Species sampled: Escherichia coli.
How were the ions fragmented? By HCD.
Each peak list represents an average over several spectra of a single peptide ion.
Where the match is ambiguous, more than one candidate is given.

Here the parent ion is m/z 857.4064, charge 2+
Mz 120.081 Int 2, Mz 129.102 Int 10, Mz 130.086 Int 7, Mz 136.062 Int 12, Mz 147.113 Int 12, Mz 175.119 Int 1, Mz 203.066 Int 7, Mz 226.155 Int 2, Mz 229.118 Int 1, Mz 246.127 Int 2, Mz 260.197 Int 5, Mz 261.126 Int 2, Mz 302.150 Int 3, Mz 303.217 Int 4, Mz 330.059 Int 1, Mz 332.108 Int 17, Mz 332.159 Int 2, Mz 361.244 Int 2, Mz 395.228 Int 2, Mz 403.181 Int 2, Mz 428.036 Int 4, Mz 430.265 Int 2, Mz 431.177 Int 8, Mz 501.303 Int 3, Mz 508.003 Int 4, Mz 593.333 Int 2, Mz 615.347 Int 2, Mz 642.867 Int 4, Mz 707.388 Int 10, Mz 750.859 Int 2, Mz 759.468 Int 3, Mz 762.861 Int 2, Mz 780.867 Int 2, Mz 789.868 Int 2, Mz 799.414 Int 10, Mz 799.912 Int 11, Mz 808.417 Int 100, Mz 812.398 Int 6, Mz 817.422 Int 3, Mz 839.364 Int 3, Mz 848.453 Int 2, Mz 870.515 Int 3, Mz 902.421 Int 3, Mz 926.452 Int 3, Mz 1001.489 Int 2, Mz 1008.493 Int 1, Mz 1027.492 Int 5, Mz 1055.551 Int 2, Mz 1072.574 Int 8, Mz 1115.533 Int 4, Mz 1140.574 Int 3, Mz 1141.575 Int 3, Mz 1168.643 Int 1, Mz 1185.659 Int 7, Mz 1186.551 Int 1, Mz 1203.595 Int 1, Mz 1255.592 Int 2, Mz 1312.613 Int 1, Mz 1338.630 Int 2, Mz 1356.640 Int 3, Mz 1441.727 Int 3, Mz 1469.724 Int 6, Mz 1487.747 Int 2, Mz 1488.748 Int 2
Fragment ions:
129.102  y1-H2O
130.086  y1-NH3
147.113  y1
203.066  b2
229.118  internal-EV
260.197  y2
332.108  b3
361.244  y3
403.181  a4
430.265  y4-H3PO4
431.177  b4
501.303  y5-H3PO4
593.333  y11-H3PO4 2+
615.347  y6-H3PO4
642.867  y12-H3PO4 2+
707.388  y13-H3PO4 2+
808.417  p-H3PO4 2+
812.398  y7
870.515  y8-H3PO4
902.421  b8
1001.489  b9
1072.574  y10-H3PO4
1115.533  b10
1185.659  y11-H3PO4
1255.592  b12-H3PO4
1356.640  b13-H3PO4
1469.724  b14-H3PO4
Possible peptides:
1. SDEVLSDRVNAS[Phospho]TLK [95%]
Matched intensity: 68%
Bond coverage: 9 of 14
Protein match: Glycine--tRNA ligase beta subunit (glyS, P00961)
Position in protein: 593-607
Order taken from the database: S1-D2, L5-R8, A11-S12